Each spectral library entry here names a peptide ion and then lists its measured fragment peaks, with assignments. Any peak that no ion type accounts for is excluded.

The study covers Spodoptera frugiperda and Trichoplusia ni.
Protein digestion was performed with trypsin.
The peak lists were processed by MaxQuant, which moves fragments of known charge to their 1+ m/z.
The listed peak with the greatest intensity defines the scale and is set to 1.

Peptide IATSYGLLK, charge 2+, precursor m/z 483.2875
	852.483 / 0.33 (y8)
	834.475 / 0.15 (y8-H2O)
	781.445 / 0.46 (y7)
	680.402 / 0.15 (y6)
	593.369 / 0.20 (y5)
	575.282 / 0.13 (b6-H2O)
	430.303 / 0.27 (y4)
	409.171 / 0.13 (int TSYG)
	334.176 / 0.14 (int YGL)
	308.124 / 0.14 (int SYG)
	260.197 / 0.34 (y2)
	185.128 / 0.71 (b2)
	157.134 / 1.00 (a2)
	147.113 / 0.64 (y1)
	136.076 / 0.83 (imm(Y))
	130.086 / 0.38 (y1-NH3)
	129.102 / 0.85 (y1-H2O)
Confidence: 0.99